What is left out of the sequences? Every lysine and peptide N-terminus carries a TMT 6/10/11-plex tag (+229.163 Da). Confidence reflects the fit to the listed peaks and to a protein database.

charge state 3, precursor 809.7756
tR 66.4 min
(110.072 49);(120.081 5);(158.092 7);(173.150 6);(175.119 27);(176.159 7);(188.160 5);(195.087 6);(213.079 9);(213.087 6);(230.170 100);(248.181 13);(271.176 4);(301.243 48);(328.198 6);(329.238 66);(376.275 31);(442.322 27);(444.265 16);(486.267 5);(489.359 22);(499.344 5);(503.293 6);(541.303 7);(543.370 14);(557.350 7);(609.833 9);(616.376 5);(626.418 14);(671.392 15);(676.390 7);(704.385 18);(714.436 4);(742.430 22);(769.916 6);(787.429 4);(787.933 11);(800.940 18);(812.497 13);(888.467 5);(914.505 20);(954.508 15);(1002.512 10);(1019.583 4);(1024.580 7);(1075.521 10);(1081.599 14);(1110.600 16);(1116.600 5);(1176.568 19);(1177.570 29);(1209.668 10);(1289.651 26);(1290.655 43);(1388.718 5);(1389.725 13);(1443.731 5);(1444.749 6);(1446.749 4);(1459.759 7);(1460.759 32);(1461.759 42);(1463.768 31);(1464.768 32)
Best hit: VDINAPDVGVHGPDWHLK - high
Modifications: only the fixed ones
Elemental formula: C105[13C]8H173N27[15N]2O30
Calculated monoisotopic mass: 2426.3112 Da
Error: -2.6 ppm
Intensity explained: 46%
Bonds covered: 14 of 17
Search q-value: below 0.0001
Species: Equus caballus
Observed mass: 2426.305 Da
Stretches of unproven order: P6-D7, V8-G9, P13-D14
Labelled peaks: 110.072 [imm(H)]; 230.170 [intact tag]; 301.243 [a1]; 329.238 [b1]; 376.275 [y1]; 444.265 [b2]; 489.359 [y2]; 541.303 [y7²⁺]; 557.350 [b3]; 609.833 [y8²⁺]; 626.418 [y3]; 671.392 [b4]; 714.436 [a5]; 742.430 [b5]; 812.497 [y4]; 954.508 [b7]; 1024.580 [y6]; 1081.599 [y7]; 1110.600 [b9]; 1209.668 [b10]

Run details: The sample is from Equus caballus. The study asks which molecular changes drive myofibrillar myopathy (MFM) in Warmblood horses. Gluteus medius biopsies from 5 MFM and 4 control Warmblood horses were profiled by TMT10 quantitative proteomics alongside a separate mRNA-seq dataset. Recorded for this sample: strain: Warmblood; material: gluteus medius muscle; mixed groups: myofibrillar myopathy and control horses in one TMT10 set; extract: RIPA buffer protein extract, tryptic peptides. The protease here was trypsin. Which instrument? Q Exactive HF.